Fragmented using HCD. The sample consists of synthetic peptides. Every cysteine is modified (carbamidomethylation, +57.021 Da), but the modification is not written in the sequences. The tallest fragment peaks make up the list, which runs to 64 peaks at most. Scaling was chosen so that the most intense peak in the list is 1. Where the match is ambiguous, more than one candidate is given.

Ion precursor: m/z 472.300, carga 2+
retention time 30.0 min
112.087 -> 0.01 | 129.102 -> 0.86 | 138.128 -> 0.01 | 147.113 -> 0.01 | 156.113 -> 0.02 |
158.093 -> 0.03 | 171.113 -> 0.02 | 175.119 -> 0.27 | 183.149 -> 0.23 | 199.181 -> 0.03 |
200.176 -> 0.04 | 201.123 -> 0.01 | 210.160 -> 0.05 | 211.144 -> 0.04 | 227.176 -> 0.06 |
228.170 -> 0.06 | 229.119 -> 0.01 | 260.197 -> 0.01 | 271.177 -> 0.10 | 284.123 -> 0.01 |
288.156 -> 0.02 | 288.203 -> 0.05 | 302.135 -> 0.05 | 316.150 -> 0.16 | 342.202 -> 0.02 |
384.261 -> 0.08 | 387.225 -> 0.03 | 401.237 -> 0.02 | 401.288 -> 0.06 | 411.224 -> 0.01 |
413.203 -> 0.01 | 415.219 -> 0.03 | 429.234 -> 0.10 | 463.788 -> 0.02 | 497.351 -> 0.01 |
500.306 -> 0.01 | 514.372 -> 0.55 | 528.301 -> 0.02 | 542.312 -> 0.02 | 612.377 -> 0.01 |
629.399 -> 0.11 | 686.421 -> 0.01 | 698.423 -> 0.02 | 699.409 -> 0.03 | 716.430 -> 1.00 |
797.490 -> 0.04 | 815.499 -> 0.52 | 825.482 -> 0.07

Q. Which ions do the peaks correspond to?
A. 716.430 y6; 514.372 y4; 815.499 y7; 175.119 y1; 316.150 internal SDI; 629.399 y5; 429.234 internal SDIL; 271.177 y2-NH3; 384.261 y3-NH3; 401.288 y3; 227.176 internal IL; 228.170 b2; 288.203 y2; 210.160 b2-H2O; 302.135 internal VSD; 797.490 y7-H2O; 200.176 a2; 211.144 b2-NH3; 199.181 internal IL-CO; 158.093 y1-NH3; 415.219 internal VSDI; 699.409 y6-NH3; 698.423 y6-H2O; 342.202 internal DIL; 463.788 prec-NH3 2+; 284.123 internal VSD-H2O; 112.087 imm R-NH3; 201.123 internal DI-CO; 612.377 y5-NH3; 229.119 internal DI; 413.203 b4-NH3

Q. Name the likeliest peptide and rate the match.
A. KVSDILLR (99%)

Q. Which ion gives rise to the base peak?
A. m/z 716.430 is assigned as y6, that is, the last 6 residues (SDILLR), charge 1+.